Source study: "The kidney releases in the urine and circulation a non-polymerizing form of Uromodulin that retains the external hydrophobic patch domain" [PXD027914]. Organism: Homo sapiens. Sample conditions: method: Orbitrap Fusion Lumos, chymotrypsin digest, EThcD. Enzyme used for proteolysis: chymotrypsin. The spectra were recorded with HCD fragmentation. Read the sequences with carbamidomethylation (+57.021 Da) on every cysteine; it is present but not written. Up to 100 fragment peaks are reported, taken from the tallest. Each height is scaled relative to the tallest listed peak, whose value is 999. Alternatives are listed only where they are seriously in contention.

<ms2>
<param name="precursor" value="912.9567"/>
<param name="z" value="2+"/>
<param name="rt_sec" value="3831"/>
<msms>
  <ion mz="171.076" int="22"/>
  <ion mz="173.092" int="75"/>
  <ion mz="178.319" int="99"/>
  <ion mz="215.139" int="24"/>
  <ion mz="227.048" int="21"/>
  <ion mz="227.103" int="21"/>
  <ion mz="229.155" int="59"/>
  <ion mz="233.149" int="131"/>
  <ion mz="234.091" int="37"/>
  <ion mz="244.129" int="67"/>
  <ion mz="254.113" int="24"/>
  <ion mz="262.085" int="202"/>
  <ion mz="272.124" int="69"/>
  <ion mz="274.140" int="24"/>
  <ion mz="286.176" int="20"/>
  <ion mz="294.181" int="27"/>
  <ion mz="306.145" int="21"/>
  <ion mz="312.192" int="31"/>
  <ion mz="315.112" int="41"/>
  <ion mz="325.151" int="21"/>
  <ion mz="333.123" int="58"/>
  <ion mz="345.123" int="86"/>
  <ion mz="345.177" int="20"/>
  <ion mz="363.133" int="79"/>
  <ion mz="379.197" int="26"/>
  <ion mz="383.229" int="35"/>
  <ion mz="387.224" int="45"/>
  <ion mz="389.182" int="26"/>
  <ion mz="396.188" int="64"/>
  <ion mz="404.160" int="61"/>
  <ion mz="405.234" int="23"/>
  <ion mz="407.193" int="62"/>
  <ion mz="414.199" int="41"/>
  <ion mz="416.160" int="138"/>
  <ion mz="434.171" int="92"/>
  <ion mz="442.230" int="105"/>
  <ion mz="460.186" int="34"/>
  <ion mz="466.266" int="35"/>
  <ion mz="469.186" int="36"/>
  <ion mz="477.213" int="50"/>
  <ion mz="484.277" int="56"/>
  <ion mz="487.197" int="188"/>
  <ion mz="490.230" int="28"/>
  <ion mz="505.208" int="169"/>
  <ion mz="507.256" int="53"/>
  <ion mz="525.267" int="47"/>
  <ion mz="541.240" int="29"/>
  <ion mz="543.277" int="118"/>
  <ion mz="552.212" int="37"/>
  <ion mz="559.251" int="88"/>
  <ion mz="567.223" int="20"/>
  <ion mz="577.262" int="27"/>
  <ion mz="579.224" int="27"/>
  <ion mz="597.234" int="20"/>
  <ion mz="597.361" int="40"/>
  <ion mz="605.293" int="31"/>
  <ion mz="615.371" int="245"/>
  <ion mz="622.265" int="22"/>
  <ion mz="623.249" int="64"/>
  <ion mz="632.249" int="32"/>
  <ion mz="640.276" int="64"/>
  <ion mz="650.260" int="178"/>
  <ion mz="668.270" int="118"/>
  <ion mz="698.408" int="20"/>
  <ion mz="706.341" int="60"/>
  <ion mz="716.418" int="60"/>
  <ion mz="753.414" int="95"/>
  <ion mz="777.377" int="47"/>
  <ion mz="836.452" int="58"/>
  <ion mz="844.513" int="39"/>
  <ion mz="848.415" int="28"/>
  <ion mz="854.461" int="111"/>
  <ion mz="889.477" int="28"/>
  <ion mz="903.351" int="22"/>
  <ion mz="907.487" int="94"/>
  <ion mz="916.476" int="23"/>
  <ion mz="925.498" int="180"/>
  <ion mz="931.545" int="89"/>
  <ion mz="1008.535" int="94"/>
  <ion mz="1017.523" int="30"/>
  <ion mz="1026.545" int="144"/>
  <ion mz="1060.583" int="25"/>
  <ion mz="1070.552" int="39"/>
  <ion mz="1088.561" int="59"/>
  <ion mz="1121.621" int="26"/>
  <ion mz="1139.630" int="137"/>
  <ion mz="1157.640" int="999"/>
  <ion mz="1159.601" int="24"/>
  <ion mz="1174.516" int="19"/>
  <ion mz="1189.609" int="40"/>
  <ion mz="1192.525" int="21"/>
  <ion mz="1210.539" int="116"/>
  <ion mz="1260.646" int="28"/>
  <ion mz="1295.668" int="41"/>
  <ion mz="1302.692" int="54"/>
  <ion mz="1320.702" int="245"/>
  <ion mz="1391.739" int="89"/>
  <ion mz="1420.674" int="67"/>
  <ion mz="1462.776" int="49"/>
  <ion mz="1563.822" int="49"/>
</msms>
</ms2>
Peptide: TCTAAYPESKTPLTATL (confidence 99%)
Monoisotopic mass: 1823.8975 Da
Precursor error: +0.7 ppm
Source protein: Immunoglobulin heavy constant alpha 1 (IGHA1, P01876)
Residues the ladder does not order: T1-C2, P12-L13, T14-A15, T16-L17
Ion assignments: 173.092 = int. TA, 215.139 = y2-H2O, 227.103 = int. PE, 233.149 = y2, 234.091 = a2, 244.129 = int. TAA, 262.085 = b2, 274.140 = int. TAT, 286.176 = y3-H2O, 294.181 = int. TPL-H2O, 306.145 = int. AAY, 312.192 = int. TPL, 315.112 = int. CTA-H2O, 333.123 = int. CTA, 345.123 = b3-H2O, 345.177 = int. ESK, 363.133 = b3, 383.229 = int. PLTA, 387.224 = y4-H2O, 404.160 = int. CTAA, 405.234 = y4, 407.193 = int. TAAY, 416.160 = b4-H2O, 434.171 = b4, 442.230 = int. PESK, 477.213 = a5, 484.277 = int. PLTAT, 487.197 = b5-H2O, 505.208 = b5, 543.277 = int. PESKT, 597.361 = y6-H2O, 615.371 = y6, 640.276 = a6, 650.260 = b6-H2O, 668.270 = b6, 698.408 = y7-H2O, 716.418 = y7, 844.513 = y8, 931.545 = y9, 1060.583 = y10, 1139.630 = y11-H2O, 1157.640 = y11, 1192.525 = b11-H2O, 1210.539 = b11, 1302.692 = y12-H2O, 1320.702 = y12, 1391.739 = y13, 1420.674 = b13, 1462.776 = y14, 1563.822 = y15